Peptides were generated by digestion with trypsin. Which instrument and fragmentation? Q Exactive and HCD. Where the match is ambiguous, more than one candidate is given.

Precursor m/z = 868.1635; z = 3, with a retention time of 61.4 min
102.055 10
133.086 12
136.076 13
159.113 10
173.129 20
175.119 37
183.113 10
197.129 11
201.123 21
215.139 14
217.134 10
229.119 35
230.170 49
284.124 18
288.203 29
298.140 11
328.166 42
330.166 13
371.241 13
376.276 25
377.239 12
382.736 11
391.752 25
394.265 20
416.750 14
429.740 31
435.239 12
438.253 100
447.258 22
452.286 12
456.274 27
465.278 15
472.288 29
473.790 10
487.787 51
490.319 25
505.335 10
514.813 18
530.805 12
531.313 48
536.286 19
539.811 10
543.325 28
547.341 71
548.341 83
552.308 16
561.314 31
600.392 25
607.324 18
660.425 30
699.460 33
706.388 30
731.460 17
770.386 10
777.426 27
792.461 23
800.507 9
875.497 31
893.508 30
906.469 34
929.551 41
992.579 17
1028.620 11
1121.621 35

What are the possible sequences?
(+229.16)-ISGLVTEVESLTDAVQALGNK(+229.16)
Confidence: near certain, 99%

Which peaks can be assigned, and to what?
102.055: Imm-E
230.170: cleaved tag
330.166: int. VTE
376.276: y1
490.319: y2
547.341: y3
600.392: b4
660.425: y4
699.460: b5
731.460: y5
800.507: b6
929.551: b7
1028.620: b8
1121.621: y20-H2O 2+

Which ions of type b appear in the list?
b4, b5, b6, b7 and b8.

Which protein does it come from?
Isoform 2 of Inhibitor of nuclear factor kappa-B kinase-interacting protein (Ikbip, Q9DBZ1-2), residues 179 to 199.

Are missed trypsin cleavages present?
The peptide contains none.

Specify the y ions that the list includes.
y1, y2, y3, y4 and y5.